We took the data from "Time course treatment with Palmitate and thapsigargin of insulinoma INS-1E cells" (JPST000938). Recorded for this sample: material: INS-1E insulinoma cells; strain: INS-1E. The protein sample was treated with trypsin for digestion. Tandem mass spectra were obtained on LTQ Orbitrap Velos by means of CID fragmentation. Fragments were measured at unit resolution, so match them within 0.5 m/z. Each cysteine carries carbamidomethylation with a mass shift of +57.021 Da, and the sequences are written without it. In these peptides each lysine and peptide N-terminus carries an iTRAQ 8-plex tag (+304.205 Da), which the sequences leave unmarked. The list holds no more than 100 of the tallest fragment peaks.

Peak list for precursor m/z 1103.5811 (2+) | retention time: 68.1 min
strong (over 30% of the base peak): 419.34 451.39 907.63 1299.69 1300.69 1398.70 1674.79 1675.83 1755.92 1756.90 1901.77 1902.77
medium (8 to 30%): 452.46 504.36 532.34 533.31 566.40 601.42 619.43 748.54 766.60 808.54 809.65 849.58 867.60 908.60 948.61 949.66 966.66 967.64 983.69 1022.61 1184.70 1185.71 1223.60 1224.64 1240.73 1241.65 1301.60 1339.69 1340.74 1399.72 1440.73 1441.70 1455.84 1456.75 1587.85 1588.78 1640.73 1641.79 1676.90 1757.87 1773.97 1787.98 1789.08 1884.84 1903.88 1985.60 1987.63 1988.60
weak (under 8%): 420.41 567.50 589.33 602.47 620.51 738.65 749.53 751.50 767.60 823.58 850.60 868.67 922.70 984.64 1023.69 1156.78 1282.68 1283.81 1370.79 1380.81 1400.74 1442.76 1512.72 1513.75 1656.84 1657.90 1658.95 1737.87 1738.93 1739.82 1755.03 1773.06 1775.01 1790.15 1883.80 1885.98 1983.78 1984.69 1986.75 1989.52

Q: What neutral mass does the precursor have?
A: 2205.148 Da, from (m/z − 1.00728) × 2.

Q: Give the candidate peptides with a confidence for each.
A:
1. NISFTVW(+31.99)DVGGQDK | probable

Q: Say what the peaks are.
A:
ion	m/z
b1	419.34
b1 isotope	420.41
y1	451.39
y1 isotope	452.46
a2	504.36
b2	532.34
b2 isotope	533.31
y2	566.40
b3-18	601.42
b3	619.43
b3 isotope	620.51
a4	738.65
b4-18	748.54
y4	751.50
b4	766.60
b4 isotope	767.60
y5	808.54
y5 isotope	809.65
b5-18	849.58
b5	867.60
b5 isotope	868.67
y6	907.63
y6 isotope	908.60
b6-18	948.61
b6	966.66
b6 isotope	967.64
y7	1022.61
y7 isotope	1023.69
a7	1156.78
b7	1184.70
y8-17	1223.60
y8	1240.73
y8 isotope	1241.65
b8-17	1282.68
b8-17 isotope	1283.81
b8	1299.69
b8 isotope	1300.69
y9	1339.69
y9 isotope	1340.74
a9	1370.79
b9-18	1380.81
b9	1398.70
b9 isotope	1399.72
y10	1440.73
y10 isotope	1441.70
b10	1455.84
b10 isotope	1456.75
b11	1512.72
b11 isotope	1513.75
y11	1587.85
y12-18	1656.84
y12-17	1657.90
y12-17 isotope	1658.95
y12	1674.79
y12 isotope	1675.83
b13-18	1737.87
b13-17	1738.93
b13-17 isotope	1739.82
b13	1755.92
b13 isotope	1756.90
y13	1787.98
y13 isotope	1789.08

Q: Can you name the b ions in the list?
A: b1, b2, b3, b4, b5, b6, b7, b8, b9, b10, b11 and b13.